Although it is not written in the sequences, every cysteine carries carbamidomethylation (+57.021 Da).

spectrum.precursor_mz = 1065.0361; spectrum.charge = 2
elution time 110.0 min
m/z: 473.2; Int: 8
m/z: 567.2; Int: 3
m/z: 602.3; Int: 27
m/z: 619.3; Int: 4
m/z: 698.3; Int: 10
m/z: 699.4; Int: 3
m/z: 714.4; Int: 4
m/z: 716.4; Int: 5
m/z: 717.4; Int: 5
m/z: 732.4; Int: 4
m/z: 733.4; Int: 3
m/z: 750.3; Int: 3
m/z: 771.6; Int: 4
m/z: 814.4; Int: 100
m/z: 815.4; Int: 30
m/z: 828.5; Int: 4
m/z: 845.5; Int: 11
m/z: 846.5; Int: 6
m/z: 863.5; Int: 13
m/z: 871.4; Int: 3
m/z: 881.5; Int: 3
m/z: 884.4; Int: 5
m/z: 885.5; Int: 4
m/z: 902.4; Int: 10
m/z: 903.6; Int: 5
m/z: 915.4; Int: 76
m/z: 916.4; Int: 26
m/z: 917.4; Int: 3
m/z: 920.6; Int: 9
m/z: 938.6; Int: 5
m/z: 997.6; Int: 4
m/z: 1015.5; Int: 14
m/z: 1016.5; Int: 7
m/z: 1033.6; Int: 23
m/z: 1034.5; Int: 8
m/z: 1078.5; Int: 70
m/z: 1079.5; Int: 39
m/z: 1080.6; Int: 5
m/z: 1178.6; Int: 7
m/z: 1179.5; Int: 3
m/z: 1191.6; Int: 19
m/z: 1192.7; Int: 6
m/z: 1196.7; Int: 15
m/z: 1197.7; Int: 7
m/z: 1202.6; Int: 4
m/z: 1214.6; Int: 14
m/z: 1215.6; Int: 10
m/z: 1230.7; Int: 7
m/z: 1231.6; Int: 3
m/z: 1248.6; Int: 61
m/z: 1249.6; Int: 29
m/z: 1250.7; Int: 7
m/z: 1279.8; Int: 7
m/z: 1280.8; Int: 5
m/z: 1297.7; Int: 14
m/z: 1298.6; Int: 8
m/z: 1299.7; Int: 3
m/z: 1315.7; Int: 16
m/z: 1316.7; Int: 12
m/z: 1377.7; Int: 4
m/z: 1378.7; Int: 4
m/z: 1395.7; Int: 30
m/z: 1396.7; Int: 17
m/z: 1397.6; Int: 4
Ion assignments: 473.2 = y4; 602.3 = y5; 717.4 = y6; 814.4 = y7; 915.4 = y8; 1078.5 = y9; 1191.6 = y10; 1248.6 = y11; 1395.7 = y12; 698.3 = y12^2; 881.5 = b8; 938.6 = b9; 1214.6 = b11; 1315.7 = b12; 1377.7 = y12-H2O; 1378.7 = y12-NH3; 716.4 = b7-H2O; 863.5 = b8-H2O; 1033.6 = b10-H2O; 1196.7 = b11-H2O; 1297.7 = b12-H2O; 815.4 = y7 iso1; 916.4 = y8 iso1; 1034.5 = b10-H2O iso1; 1079.5 = y9 iso1; 1192.7 = y10 iso1; 1197.7 = b11-H2O iso1; 1215.6 = b11 iso1; 1249.6 = y11 iso1; 1298.6 = b12-H2O iso1; 1316.7 = b12 iso1; 1396.7 = y12 iso1
Putative IDs:
- STLMSTLFGIYTPDEGQIR 99%
Calculated monoisotopic mass: 2128.0511 Da
Measured neutral mass: 2128.058 Da

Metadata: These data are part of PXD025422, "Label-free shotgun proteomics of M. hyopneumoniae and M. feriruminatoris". The study covers Mesomycoplasma hyopneumoniae 232 and Mycoplasma feriruminatoris. The sample: strain: 232; material: cells; medium: Hayflick medium without glucose with 0.5% sodium pyruvate; time: 48 h growth. Protein cleavage by trypsin. Run on LTQ Orbitrap Velos, fragmented with CID. Fragment m/z values are accurate only to about 0.5.